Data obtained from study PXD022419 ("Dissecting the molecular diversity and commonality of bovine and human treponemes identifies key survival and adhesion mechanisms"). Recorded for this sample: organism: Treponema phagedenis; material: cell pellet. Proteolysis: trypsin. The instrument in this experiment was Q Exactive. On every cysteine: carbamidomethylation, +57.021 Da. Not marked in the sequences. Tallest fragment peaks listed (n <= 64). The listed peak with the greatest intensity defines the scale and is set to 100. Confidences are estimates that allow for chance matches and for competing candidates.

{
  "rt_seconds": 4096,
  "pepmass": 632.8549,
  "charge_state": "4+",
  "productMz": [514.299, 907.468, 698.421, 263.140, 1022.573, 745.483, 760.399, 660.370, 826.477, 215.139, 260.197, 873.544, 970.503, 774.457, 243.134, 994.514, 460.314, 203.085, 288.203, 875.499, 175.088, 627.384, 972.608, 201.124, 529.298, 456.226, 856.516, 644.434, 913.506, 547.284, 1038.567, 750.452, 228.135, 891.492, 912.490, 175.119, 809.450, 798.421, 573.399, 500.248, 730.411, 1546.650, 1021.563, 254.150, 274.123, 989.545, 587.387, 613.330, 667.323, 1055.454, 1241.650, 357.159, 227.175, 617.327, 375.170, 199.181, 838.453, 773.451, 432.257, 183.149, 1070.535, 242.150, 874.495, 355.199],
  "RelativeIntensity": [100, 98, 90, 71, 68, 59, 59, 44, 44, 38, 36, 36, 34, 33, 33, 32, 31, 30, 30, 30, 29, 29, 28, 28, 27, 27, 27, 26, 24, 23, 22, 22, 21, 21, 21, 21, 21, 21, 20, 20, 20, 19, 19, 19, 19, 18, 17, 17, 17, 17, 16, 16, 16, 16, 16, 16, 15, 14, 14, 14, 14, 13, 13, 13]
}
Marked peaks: y7 at 745.483 | y2 at 260.197 | y8 at 873.544 | y4 at 460.314 | b2 at 203.085 | a2 at 175.088 | y9 at 972.608 | b5-H2O at 456.226 | y8-NH3 at 856.516 | y6 at 644.434 | y5 at 573.399 | b3 at 274.123 | b4-H2O at 357.159 | b4 at 375.170
Best hit: MAATVAQKPGLMGQTAVQTAISILK
Certainty: highly likely
Mods: none; Chemical formula: C110H194N30O33S2; Monoisotopic mass: 2527.3866 Da; Bond coverage: 10 of 24; Stretches of unproven order: M1-A2, V5-A16, S22-I23, L24-K25
Likely co-fragmented peptide: KGENLFAFYQALPEIR [z=3] - y1 at 175.119 | y2 at 288.203 | y4 at 514.299 | y5 at 627.384 | y6 at 698.421 | b7 at 760.399 | y7 at 826.477 | b8 at 907.468 | y8 at 989.545 | b9 at 1070.535